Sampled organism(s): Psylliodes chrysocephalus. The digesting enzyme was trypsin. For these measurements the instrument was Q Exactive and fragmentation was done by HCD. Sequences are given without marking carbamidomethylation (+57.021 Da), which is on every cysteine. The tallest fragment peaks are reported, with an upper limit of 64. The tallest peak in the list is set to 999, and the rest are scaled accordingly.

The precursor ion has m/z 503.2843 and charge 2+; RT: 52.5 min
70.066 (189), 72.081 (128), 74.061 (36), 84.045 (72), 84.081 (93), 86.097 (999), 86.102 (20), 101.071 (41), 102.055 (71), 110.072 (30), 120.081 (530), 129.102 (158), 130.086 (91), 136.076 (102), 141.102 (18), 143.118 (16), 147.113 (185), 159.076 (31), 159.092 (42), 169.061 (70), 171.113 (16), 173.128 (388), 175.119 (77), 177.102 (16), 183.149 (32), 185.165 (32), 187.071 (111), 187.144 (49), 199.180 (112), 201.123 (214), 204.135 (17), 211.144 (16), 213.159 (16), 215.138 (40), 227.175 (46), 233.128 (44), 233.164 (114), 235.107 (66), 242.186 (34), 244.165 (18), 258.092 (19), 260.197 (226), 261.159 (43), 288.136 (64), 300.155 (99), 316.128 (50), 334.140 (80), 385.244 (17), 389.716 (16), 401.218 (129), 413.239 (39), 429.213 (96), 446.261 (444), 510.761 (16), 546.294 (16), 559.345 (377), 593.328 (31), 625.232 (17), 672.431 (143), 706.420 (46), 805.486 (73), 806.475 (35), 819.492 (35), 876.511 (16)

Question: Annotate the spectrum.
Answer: 86.097 (immonium L/I); 120.081 (immonium F); 446.261 (y4); 559.345 (y5); 260.197 (y2); 147.113 (y1); 129.102 (y1-H2O); 672.431 (y6); 233.164 (int FL-CO); 199.180 (int LL-CO); 187.071 (b2); 300.155 (int LGE); 429.213 (b4-H2O); 84.081 (immonium K-NH3); 130.086 (y1-NH3); 334.140 (b3); 84.045 (immonium E-H2O); 102.055 (a1); 169.061 (b2-H2O); 316.128 (b3-H2O); 227.175 (int LL); 261.159 (int FL); 413.239 (int LLGE); 819.492 (y7); 242.186 (y2-H2O); 159.076 (a2); 171.113 (int LG); 876.511 (y8); 143.118 (int LG-CO)

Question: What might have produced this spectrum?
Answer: EGFLLGEIK, firm, 99%

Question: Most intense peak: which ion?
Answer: Assignment for m/z 86.097: immonium L/I, i.e. the immonium ion of leucine or isoleucine.

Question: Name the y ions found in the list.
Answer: y1, y2, y4, y5, y6, y7 and y8.

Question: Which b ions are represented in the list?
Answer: b2 and b3.